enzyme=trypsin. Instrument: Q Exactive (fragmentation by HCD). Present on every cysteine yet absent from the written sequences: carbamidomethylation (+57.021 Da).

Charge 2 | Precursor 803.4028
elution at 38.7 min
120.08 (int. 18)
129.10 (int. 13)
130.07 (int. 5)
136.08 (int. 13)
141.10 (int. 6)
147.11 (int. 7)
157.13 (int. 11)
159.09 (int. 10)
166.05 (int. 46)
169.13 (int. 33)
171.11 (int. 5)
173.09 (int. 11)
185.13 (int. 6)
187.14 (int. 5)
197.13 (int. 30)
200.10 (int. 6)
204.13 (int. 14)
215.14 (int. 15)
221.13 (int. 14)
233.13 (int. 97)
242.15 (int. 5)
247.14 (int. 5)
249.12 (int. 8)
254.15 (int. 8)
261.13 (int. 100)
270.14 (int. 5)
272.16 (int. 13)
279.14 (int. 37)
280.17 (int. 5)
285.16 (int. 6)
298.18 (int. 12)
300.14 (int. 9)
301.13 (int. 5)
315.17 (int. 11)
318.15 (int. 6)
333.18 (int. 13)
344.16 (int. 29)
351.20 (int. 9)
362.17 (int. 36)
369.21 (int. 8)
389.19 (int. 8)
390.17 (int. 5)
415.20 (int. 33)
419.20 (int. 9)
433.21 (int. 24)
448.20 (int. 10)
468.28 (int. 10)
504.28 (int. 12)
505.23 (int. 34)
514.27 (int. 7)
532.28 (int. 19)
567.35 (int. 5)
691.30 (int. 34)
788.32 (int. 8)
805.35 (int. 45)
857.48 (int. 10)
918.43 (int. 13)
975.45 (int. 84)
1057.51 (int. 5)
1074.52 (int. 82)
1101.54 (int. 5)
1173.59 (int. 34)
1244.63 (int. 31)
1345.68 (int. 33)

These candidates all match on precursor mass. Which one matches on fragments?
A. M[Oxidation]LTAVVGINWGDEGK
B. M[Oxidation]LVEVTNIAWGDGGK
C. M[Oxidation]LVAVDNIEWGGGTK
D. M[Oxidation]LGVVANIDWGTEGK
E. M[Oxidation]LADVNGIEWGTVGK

A. b and y ions matched in the spectrum: 17 for A, 6 for B, 3 for C, 6 for D and 4 for E.

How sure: high
Assigned peaks:
147.11  y1
204.13  y2
333.18  y3
448.20  y4
505.23  y5
691.30  y6
805.35  y7
918.43  y8
975.45  y9
1074.52  y10
1173.59  y11
1244.63  y12
1345.68  y13
261.13  b2
362.17  b3
433.21  b4
532.28  b5
129.10  y1-H2O
315.17  y3-H2O
788.32  y7-NH3
197.13  b2-CH4SO
298.18  b3-CH4SO
344.16  b3-H2O
369.21  b4-CH4SO
415.20  b4-H2O
468.28  b5-CH4SO
514.27  b5-H2O
567.35  b6-CH4SO
233.13  a2
504.28  a5
171.11  int AV
173.09  int TA
187.14  int LT-CO
215.14  int LT
254.15  int TAV-H2O
272.16  int TAV
285.16  int GIN
301.13  int NW
159.09  imm. W